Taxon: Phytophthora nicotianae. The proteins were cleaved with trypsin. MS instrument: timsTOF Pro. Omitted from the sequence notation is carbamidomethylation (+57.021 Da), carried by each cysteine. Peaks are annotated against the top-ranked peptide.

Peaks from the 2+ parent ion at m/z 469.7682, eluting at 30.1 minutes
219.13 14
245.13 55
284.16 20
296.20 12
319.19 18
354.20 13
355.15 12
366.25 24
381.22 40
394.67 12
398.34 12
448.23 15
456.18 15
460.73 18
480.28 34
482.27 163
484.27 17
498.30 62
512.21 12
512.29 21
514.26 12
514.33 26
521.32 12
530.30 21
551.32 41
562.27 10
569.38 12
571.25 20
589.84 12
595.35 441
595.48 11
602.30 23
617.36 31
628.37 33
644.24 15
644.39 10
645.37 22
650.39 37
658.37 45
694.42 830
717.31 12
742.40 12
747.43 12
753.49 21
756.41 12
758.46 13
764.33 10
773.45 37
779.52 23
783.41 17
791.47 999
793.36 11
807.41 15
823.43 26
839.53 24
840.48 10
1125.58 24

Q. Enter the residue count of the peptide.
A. The peptide has 8 residues.

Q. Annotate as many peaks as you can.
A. y4 (482.27) | y5 (595.35) | y6 (694.42) | y7 (791.47) | b2 (245.13) | b6 (645.37) | y7-H2O (773.45) | a6 (617.36)

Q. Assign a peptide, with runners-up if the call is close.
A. FPVLTSFK [90%]

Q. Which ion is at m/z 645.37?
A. You are looking at b6 at m/z 645.37, which corresponds to the first 6 residues (FPVLTS), charge 1+.

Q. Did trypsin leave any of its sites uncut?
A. None were missed.

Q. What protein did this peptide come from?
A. Choline transporter-like protein (L915_02517, W2HGR1), residues 516 to 523 (not unique: other genes encoding it, 4).